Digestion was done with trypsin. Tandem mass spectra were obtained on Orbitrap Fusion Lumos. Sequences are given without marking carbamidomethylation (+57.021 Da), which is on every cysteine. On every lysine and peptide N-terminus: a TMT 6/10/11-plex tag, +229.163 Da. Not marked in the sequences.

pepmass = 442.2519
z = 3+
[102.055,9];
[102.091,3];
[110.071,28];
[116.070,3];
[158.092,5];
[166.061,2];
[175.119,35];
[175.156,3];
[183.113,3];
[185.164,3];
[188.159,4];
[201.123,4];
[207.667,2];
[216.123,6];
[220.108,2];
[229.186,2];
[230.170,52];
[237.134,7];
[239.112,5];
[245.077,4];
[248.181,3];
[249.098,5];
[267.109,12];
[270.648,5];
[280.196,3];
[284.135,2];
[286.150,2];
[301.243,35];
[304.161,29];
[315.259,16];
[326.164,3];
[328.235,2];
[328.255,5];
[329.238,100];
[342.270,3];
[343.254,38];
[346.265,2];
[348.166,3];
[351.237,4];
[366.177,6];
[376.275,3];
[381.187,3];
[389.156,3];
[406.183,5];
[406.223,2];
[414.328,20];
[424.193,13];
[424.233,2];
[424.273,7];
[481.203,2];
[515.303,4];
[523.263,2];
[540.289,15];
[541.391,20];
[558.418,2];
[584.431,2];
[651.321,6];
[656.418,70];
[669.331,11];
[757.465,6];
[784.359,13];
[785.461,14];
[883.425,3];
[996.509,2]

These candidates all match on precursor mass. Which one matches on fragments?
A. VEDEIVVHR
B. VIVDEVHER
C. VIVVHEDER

B
The counts of b and y ions that match are 3 for A, 12 for B and 7 for C.

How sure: very high, 99%
Fragment annotation: 329.238 = b1 | 656.418 = b4 | 230.170 = whole tag | 175.119 = y1 | 301.243 = a1 | 304.161 = y2 | 110.071 = imm H | 414.328 = a2 | 541.391 = b3 | 540.289 = y4 | 785.461 = b5 | 424.193 = y3-NH3 | 784.359 = y6 | 267.109 = int. HE | 669.331 = y5 | 102.055 = imm E | 237.134 = int. VH | 757.465 = a5 | 651.321 = y5-H2O | 366.177 = int. EVH | 239.112 = int. HE-CO | 249.098 = int. HE-H2O | 158.092 = y1-NH3 | 270.648 = y4^2 | 245.077 = int. DE | 883.425 = y7 | 348.166 = int. EVH-H2O | 326.164 = y5-H2O^2 | 481.203 = int. DEVH | 996.509 = y8 | 523.263 = y4-NH3 | 286.150 = y2-H2O